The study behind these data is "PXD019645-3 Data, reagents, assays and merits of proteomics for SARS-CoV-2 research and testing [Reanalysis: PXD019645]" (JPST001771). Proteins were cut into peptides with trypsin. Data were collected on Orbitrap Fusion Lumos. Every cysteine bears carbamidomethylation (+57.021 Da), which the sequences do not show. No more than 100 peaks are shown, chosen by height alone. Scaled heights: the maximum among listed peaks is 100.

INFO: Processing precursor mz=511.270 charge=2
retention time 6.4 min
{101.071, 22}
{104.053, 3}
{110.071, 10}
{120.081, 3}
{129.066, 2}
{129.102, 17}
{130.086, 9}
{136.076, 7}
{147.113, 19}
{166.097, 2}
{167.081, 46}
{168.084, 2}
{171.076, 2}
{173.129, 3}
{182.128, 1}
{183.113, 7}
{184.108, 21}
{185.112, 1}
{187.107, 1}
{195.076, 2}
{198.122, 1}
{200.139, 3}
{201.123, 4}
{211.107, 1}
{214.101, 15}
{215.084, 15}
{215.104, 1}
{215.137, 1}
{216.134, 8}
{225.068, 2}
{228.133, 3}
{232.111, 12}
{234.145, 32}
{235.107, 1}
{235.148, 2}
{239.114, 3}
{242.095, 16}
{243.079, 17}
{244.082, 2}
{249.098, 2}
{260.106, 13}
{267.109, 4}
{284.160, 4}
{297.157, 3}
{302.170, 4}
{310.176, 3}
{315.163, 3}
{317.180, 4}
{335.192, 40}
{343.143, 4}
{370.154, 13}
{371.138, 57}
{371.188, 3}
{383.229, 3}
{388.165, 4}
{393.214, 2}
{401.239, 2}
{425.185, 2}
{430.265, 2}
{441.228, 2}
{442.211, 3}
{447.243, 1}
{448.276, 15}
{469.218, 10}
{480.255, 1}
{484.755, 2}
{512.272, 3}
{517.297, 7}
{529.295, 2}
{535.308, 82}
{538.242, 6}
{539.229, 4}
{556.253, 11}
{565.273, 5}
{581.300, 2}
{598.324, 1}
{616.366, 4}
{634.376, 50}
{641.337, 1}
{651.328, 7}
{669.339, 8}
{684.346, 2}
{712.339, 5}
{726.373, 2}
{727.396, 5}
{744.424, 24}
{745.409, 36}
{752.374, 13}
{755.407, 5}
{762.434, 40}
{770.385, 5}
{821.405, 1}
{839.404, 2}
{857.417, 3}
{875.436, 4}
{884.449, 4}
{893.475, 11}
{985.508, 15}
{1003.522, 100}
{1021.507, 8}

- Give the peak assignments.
  147.113 y1 | 234.145 y2 | 335.192 y3 | 448.276 y4 | 535.308 y5 | 634.376 y6 | 762.434 y7 | 893.475 y8 | 447.243 y8++ | 260.106 b2 | 388.165 b3 | 875.436 b8 | 129.102 y1-H2O | 130.086 y1-NH3 | 216.134 y2-H2O | 317.180 y3-H2O | 430.265 y4-H2O | 517.297 y5-H2O | 616.366 y6-H2O | 744.424 y7-H2O | 745.409 y7-NH3 | 242.095 b2-H2O | 243.079 b2-NH3 | 370.154 b3-H2O | 371.138 b3-NH3 | 469.218 b4-H2O | 556.253 b5-H2O | 669.339 b6-H2O | 770.385 b7-H2O | 857.417 b8-H2O | 101.071 a1 | 232.111 a2 | 173.129 internal-SL-CO | 183.113 internal-SL-H2O | 187.107 internal-VS | 200.139 internal-QV-CO | 201.123 internal-SL | 215.137 internal-LT | 228.133 internal-QV | 284.160 internal-SLT-H2O | 297.157 internal-QVS-H2O | 302.170 internal-SLT | 315.163 internal-QVS | 401.239 internal-VSLT | 104.053 M immonium | 235.148 y2 isotope | 244.082 b2-NH3 isotope

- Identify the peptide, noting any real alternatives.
  QMQVSLTSK [confident]

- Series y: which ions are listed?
  y1, y2, y3, y4, y5, y6, y7 and y8.

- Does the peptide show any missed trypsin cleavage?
  No missed cleavages.

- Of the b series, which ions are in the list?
  b2, b3 and b8.